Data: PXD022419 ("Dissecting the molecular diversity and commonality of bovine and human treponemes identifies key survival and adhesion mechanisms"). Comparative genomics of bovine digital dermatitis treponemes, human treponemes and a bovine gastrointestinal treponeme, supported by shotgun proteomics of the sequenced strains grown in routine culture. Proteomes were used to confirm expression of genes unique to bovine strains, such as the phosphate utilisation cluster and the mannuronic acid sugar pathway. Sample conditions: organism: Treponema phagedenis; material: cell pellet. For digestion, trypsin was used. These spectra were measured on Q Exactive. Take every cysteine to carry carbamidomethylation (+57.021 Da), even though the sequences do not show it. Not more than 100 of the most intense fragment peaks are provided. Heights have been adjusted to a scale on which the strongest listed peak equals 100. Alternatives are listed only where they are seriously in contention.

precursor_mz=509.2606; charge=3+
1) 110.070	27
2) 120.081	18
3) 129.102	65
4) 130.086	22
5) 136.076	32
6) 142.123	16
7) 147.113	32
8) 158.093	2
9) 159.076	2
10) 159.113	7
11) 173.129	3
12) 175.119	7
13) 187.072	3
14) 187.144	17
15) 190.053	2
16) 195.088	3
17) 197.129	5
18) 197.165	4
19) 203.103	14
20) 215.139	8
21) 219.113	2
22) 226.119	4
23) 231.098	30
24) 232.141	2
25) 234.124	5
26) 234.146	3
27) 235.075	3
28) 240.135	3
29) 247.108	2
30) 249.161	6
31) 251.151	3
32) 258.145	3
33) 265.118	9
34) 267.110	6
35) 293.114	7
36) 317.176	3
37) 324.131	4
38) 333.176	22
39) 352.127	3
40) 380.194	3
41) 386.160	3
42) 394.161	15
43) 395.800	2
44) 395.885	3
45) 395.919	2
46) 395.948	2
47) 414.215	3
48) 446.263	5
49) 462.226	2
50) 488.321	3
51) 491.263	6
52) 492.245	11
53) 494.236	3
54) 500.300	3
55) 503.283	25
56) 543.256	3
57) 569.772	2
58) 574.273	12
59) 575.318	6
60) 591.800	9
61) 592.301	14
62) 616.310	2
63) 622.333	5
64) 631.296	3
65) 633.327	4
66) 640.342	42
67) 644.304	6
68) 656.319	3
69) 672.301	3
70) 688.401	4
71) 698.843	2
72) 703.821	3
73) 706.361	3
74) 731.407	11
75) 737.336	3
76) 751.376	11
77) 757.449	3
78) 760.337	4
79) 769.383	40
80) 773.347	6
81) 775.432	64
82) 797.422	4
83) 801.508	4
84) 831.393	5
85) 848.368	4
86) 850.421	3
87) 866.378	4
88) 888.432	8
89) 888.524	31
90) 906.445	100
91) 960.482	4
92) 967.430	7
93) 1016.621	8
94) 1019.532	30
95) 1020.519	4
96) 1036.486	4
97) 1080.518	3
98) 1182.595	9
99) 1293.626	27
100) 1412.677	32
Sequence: ITEYLHEHGIGEK, 99%
Modifications: none; Intensity explained: 65%; Backbone bonds with an ion: 11 of 12; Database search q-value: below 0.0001; Protein: Leucine--tRNA ligase (leuS, A0AAE6M7K1); Measured neutral mass: 1524.760 Da; Order taken from the database: G11-E12
Fragment ions:
mz,ion
110.070,immonium H
129.102,y(1)-H2O
130.086,y(1)-NH3
136.076,immonium Y
147.113,y(1)
159.076,int GE-CO
187.072,int GE
187.144,a(2)
195.088,int HG
197.129,b(2)-H2O
203.103,int TE-CO
215.139,b(2)
231.098,int TE
251.151,int LH
258.145,y(2)-H2O
265.118,int EY-CO
267.110,int HE
293.114,int EY
324.131,int EHG
333.176,y(3)
380.194,int LHE
394.161,int TEY
414.215,int YLH
446.263,y(4)
503.283,y(5)
543.256,int EYLH
591.800,y(10)++
622.333,y(6)-H2O
640.342,y(6)
656.319,y(11)++
751.376,y(7)-H2O
769.383,y(7)
888.432,y(8)-H2O
906.445,y(8)
1019.532,y(9)
1080.518,b(9)
1182.595,y(10)
1293.626,y(11)-H2O
1412.677,y(12)